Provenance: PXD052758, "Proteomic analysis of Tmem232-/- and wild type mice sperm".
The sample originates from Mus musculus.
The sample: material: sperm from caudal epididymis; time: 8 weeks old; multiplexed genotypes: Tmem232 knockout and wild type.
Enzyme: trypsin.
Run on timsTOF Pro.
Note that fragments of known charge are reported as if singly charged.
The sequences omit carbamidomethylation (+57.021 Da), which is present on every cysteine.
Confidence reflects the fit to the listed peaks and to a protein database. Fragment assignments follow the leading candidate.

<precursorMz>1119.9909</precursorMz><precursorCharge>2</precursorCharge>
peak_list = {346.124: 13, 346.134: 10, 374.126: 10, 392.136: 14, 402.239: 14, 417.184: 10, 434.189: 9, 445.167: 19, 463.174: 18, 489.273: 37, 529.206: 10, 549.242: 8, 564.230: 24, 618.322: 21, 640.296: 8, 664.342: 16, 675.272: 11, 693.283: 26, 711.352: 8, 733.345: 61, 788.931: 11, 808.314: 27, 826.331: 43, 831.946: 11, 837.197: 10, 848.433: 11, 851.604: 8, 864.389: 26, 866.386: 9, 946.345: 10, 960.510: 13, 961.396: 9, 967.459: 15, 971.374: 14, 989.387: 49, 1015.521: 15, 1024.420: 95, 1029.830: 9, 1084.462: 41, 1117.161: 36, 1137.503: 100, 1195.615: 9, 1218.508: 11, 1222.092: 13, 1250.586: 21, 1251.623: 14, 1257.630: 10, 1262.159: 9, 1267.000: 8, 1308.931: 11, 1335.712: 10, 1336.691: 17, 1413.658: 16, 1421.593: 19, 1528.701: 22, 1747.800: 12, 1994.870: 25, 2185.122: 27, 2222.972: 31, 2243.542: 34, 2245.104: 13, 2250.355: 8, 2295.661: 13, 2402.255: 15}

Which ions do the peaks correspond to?
402.24 y3, 489.27 y4, 618.32 y5, 733.35 y6, 864.39 y7, 1024.42 y8, 1137.50 y9, 1250.59 y10, 1413.66 y11, 1528.70 y12, 1994.87 y16, 463.17 b4, 564.23 b5, 826.33 b7, 989.39 b8, 445.17 b4-H2O, 693.28 b6-H2O, 808.31 b7-H2O, 971.37 b8-H2O, 1084.46 b9-H2O, 961.40 a8

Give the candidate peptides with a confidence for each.
- EDFATFDYILCMDESNLR (near certain)

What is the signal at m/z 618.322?
The peak at m/z 618.322 is assigned to y5, which represents the last 5 residues (ESNLR), charge 1+.

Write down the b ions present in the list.
b4, b5, b7 and b8.

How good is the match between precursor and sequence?
Calculation gives m/z 1119.9877, hence an error of +2.8 ppm.

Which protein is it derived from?
Low molecular weight phosphotyrosine protein phosphatase (Acp1, Q9D358), residues 81 to 98.